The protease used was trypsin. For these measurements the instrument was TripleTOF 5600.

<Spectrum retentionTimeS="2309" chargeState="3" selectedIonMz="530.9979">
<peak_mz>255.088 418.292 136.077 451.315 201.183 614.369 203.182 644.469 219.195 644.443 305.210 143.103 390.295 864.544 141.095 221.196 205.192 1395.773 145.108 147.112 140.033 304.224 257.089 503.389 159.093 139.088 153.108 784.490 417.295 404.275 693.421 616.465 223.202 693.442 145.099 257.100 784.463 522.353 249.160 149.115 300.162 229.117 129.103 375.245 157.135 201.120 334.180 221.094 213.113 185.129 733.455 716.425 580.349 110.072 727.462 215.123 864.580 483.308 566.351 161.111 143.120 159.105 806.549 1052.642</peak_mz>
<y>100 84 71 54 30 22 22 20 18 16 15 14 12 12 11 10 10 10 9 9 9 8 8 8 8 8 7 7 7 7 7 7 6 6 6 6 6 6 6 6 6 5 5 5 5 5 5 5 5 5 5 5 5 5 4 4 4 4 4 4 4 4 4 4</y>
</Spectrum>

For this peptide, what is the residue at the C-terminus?
K (lysine).

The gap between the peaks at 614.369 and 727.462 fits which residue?
That is a gap of 113.093, so it matches leucine or isoleucine (L/I) (residue mass 113.084).

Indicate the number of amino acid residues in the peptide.
Peptide length = 8 residues.

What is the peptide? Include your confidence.
(itraq8)-LILYGLYK(itraq8)
Posterior probability: 0.98

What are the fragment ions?
b1 at 418.292 | Y immonium at 136.077 | y1 at 451.315 | y2 at 614.369 | b3 at 644.469 | tag ion at 305.210 | a1 at 390.295 | b5 at 864.544 | a2 at 503.389 | y4 at 784.490 | a3 at 616.465 | y3 at 727.462

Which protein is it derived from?
ACB domain-containing protein (Ahy_Scaffold1g107324, A0A444WVD1), residues 27 to 34.